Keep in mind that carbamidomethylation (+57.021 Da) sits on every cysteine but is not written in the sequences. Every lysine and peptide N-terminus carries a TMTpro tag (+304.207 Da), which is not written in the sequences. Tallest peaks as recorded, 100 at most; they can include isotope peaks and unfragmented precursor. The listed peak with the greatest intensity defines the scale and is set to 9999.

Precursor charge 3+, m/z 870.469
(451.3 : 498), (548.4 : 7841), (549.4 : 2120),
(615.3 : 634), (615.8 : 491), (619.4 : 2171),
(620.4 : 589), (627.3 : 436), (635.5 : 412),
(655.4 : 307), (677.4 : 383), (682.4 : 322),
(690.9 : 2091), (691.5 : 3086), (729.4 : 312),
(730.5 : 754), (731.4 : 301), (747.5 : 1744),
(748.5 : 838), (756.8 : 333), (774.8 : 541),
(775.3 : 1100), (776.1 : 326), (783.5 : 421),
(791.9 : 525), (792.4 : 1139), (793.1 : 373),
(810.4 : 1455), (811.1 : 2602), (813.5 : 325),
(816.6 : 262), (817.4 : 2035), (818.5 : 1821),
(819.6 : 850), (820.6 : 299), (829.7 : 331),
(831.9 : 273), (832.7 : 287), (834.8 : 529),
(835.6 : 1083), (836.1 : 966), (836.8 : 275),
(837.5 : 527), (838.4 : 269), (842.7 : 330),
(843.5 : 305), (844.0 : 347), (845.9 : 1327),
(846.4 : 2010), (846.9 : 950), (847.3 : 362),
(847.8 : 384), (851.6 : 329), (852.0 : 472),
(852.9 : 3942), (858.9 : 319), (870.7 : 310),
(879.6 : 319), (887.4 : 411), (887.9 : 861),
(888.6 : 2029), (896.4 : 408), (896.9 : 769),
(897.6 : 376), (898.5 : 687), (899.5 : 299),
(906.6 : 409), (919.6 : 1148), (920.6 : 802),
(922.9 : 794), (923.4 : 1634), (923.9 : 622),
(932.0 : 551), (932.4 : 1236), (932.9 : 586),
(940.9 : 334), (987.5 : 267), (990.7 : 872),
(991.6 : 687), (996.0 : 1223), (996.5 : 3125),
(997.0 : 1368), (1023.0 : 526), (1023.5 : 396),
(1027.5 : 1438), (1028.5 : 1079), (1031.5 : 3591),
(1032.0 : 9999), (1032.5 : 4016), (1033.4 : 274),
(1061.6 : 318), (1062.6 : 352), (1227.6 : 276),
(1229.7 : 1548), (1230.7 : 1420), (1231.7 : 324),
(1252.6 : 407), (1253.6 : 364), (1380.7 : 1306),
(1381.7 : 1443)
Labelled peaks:
* 451.3 = y1
* 548.4 = y2
* 619.4 = y3
* 747.5 = y4
* 818.5 = y5
* 919.6 = y6
* 990.7 = y7
* 1061.6 = y8
* 1229.7 = y10
* 615.3 = y10++
* 792.4 = y13++
* 655.4 = b4
* 783.5 = b6
* 898.5 = b7
* 1027.5 = b8
* 1252.6 = b10
* 1380.7 = b11
* 690.9 = b11++
* 775.3 = b13++
* 810.4 = b14++
* 846.4 = b15++
* 896.4 = b16++
* 932.4 = b17++
* 996.5 = b18++
* 1032.0 = b19++
* 887.9 = b16-NH3++ or b16-H2O++
* 549.4 = y2 M+1
* 620.4 = y3 M+1
* 748.5 = y4 M+1
* 819.6 = y5 M+1
* 899.5 = b7 M+1
* 920.6 = y6 M+1
* 991.6 = y7 M+1
* 1028.5 = b8 M+1
* 1230.7 = y10 M+1
* 1253.6 = b10 M+1
Proposed sequence: VGGHGADEPQQPAAATAQAPK (99%)
Calculated monoisotopic mass: 2608.3855 Da; Share of listed intensity explained: 52%; Bonds covered: 14 of 20; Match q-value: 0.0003; From protein: Phage tail sheath protein FI (KY5_5461c, A0A291QFI6); Protein's organism: Streptomyces formicae; Neutral mass: 2608.385 Da

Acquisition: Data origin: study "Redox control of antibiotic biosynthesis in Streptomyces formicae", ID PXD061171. Sample origin: Streptomyces formicae. Experimental condition: material: whole-cell biomass; medium: SFM agar; time: 5 days growth. Protein cleavage by trypsin. Instrument used: Orbitrap Eclipse. Fragmentation used: CID. Fragments were measured at unit resolution, so match them within 0.5 m/z.